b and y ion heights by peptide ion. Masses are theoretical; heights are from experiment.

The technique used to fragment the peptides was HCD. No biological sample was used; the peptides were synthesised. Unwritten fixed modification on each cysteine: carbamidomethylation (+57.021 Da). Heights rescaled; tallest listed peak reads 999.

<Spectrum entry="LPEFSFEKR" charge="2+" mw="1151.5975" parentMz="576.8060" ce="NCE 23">
<m_z>175.1190 211.1441 303.2139 340.1867 432.2565 471.7376 487.2551 520.2640 574.2871 579.3250 666.3569 813.4254 850.3981 942.4680 978.4931 1039.5208</m_z>
<y>51 72 145 69 13 117 30 999 17 29 77 148 92 180 34 38</y>
<ann>"y1" "b2" "y2" "b3" "y3" "y7^2+" "b4" "y8^2+" "b5" "y4" "y5" "y6" "b7" "y7" "b8" "y8"</ann>
</Spectrum>

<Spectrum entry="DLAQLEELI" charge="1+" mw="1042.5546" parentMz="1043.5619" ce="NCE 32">
<m_z>229.1183 245.1860 300.1554 428.2140 541.2980 670.3406 799.3832</m_z>
<y>999 171 794 798 536 199 192</y>
<ann>"b2" "y2" "b3" "b4" "b5" "b6" "b7"</ann>
</Spectrum>

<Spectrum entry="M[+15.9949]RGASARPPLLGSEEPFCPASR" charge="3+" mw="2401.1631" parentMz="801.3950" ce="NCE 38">
<m_z>175.1190 262.1510 304.1438 373.6899 417.7000 430.2408 527.2847 590.2586 590.2715 720.3748 737.3399 784.8961 828.9061 834.3927 906.9567 942.4753 963.4353 985.9913 986.9720 1021.5098 1050.0205 1092.4779 1179.5099 1236.5314 1349.6155 1559.7522 1656.8051</m_z>
<y>553 100 47 46 157 485 49 204 204 103 109 237 146 999 113 90 257 84 76 116 560 133 114 269 168 65 144</y>
<ann>"y1" "y2" "b2" "b7^2+" "y7^2+" "y4" "b10^2+" "y10^2+" "y5" "b14^2+" "y6" "b15^2+" "y15^2+" "y7" "y16^2+" "y17^2+" "y8" "y18^2+" "b18^2+" "y19^2+" "y20^2+" "y9" "y10" "y11" "y12" "y14" "y15"</ann>
</Spectrum>

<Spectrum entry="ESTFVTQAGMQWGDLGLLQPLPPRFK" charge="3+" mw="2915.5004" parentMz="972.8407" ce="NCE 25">
<m_z>217.0819 318.1296 322.6976 427.7660 465.1980 564.2664 644.3879 665.3141 775.9563 793.3727 854.5247 864.4098 868.9960 933.0253 982.5833 998.5455 1027.0563 1062.5748 1095.6674 1126.6041 1177.1279 1226.6621 1265.7728 1300.1963 1550.9053</m_z>
<y>90 187 82 138 304 265 807 58 99 79 627 169 110 75 180 66 656 554 113 251 999 337 89 96 63</y>
<ann>"b2" "b3" "y5^2+" "y7^2+" "b4" "b5" "y5" "b6" "y14^2+" "b7" "y7" "b8" "y15^2+" "y16^2+" "y8" "y17^2+" "y18^2+" "y19^2+" "y9" "y20^2+" "y21^2+" "y22^2+" "y11" "y23^2+" "y14"</ann>
</Spectrum>

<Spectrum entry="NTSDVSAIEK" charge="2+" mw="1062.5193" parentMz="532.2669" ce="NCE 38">
<m_z>147.1128 216.0979 276.1554 303.1299 389.2395 418.1569 460.2766 547.3086 646.3770 761.4039 848.4360 949.4836</m_z>
<y>402 556 663 46 440 29 369 999 517 551 715 40</y>
<ann>"y1" "b2" "y2" "b3" "y3" "b4" "y4" "y5" "y6" "y7" "y8" "y9"</ann>
</Spectrum>

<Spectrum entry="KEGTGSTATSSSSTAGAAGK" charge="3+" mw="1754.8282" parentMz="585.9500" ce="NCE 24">
<m_z>147.1128 204.1343 237.6372 258.1448 275.1714 288.1610 331.1612 331.6770 346.2085 366.6798 375.1931 403.2299 416.2140 417.2036 418.7090 460.7196 462.2251 474.2671 504.2356 512.7489 547.7516 548.2675 560.2675 575.3148 591.2676 641.7915 661.3151 662.3468 677.3101 705.8208 732.3522 741.3394 749.3788 749.8526 776.8579 805.3687 833.4000 836.4108 920.4319 923.4429 1007.4640 1024.4906 1094.4960 1095.5277 1181.5281</m_z>
<y>29 183 8 11 173 53 26 45 74 103 47 532 15 326 99 116 114 560 106 188 85 32 64 740 28 26 237 994 28 39 732 62 999 12 30 18 447 749 234 500 125 180 62 30 22</y>
<ann>"y1" "y2" "y6^2+" "b2" "y3" "y7^2+" "b7^2+" "y8^2+" "y4" "b8^2+" "y9^2+" "y5" "b4" "b9^2+" "y10^2+" "b10^2+" "y11^2+" "y6" "b11^2+" "y12^2+" "b12^2+" "y13^2+" "b6" "y7" "b13^2+" "b14^2+" "b7" "y8" "b15^2+" "b16^2+" "b8" "b17^2+" "y9" "y18^2+" "b18^2+" "b19^2+" "b9" "y10" "b10" "y11" "b11" "y12" "b12" "y13" "b13"</ann>
</Spectrum>

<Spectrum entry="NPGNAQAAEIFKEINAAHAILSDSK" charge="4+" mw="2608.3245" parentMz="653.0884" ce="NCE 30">
<m_z>147.1128 212.1030 234.1448 269.1244 349.1718 383.1674 435.7376 454.2045 471.2562 499.6071 548.6299 549.2878 586.3246 620.3383 621.3173 629.3388 649.9939 653.0178 662.3719 676.6968 684.8595 687.6886 719.3831 733.4091 742.3806 743.0621 748.9070 781.0764 792.7363 800.0836 822.4412 832.4344 870.4680 878.9832 943.5045 979.0231 1012.5422 1014.5416</m_z>
<y>171 209 999 117 40 72 299 68 35 64 92 148 157 248 66 120 98 132 210 451 135 62 289 276 119 252 213 197 67 216 172 124 124 78 98 113 65 165</y>
<ann>"y1" "b2" "y2" "b3" "y3" "b4" "y8^2+" "b5" "y9^2+" "y14^3+" "y15^3+" "y5" "y16^3+" "y12^2+" "b12^2+" "y17^3+" "b19^3+" "y18^3+" "y6" "y19^3+" "y13^2+" "b20^3+" "y20^3+" "y7" "b14^2+" "y21^3+" "y14^2+" "y22^3+" "b23^3+" "y23^3+" "y15^2+" "y24^3+" "y8" "y16^2+" "y17^2+" "y18^2+" "y10" "y19^2+"</ann>
</Spectrum>

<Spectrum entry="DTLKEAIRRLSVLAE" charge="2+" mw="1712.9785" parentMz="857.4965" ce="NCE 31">
<m_z>148.0604 217.0819 219.0975 542.3171 564.3484 587.3035 598.8591 642.3751 691.9094 692.9172 748.4514 783.9699 787.4672 799.9830 927.5258 1127.6896</m_z>
<y>74 40 39 37 135 57 42 31 44 36 86 260 166 999 33 36</y>
<ann>"y1" "b2" "y2" "b9^2+" "y10^2+" "b5" "b10^2+" "b11^2+" "b12^2+" "y12^2+" "b13^2+" "b14^2+" "y7" "y14^2+" "b8" "y10"</ann>
</Spectrum>

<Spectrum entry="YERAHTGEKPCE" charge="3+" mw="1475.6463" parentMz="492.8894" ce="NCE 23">
<m_z>148.0604 329.1588 379.6826 405.1439 408.1934 410.6789 472.7147 479.2084 533.2388 536.7621 592.7775 657.2988 657.3104 662.2814 665.3038 719.3029 820.3505</m_z>
<y>169 999 540 251 185 437 67 100 80 97 90 699 699 128 198 587 444</y>
<ann>"y1" "b5^2+" "b6^2+" "y3" "b7^2+" "y7^2+" "b8^2+" "y8^2+" "y4" "b9^2+" "y10^2+" "y11^2+" "b5" "y5" "b11^2+" "y6" "y7"</ann>
</Spectrum>